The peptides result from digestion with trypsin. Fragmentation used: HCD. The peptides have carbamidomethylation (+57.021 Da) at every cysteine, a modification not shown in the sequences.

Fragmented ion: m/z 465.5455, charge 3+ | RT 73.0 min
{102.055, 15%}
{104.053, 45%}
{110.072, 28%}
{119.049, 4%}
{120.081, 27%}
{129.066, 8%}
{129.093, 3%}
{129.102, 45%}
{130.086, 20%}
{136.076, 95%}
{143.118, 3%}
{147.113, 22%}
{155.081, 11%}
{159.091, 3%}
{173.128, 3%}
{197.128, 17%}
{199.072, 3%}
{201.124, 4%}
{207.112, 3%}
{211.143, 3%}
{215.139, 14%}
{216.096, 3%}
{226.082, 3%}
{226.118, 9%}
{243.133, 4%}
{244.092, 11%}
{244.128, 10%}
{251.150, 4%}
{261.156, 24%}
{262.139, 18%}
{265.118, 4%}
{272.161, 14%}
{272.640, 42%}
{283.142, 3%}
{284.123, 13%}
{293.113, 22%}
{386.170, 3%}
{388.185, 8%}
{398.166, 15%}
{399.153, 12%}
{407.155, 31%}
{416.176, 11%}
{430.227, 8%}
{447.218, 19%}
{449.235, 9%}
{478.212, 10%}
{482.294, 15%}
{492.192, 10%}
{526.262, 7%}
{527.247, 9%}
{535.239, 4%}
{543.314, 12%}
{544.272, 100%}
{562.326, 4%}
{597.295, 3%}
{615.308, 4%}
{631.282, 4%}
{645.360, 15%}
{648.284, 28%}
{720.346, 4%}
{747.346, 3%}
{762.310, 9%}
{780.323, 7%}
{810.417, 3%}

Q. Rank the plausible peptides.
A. EIYENMAPGENK, 0.99

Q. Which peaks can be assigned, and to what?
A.
- 102.055: a1
- 104.053: imm. M
- 129.102: y1-H2O
- 130.086: y1-NH3
- 136.076: imm. Y
- 147.113: y1
- 155.081: PG internal
- 215.139: a2
- 216.096: EN-CO internal
- 226.082: EN-H2O internal
- 226.118: APG internal
- 243.133: b2
- 244.092: EN internal
- 244.128: y2-NH3
- 261.156: y2
- 265.118: YE-CO internal
- 272.640: y5^2+
- 284.123: PGE internal
- 293.113: YE internal
- 388.185: b3-H2O
- 398.166: PGEN internal
- 407.155: YEN internal
- 447.218: y4
- 526.262: y5-H2O
- 527.247: y5-NH3
- 535.239: b4
- 544.272: y5
- 597.295: y6-H2O
- 615.308: y6
- 762.310: b6-H2O
- 780.323: b6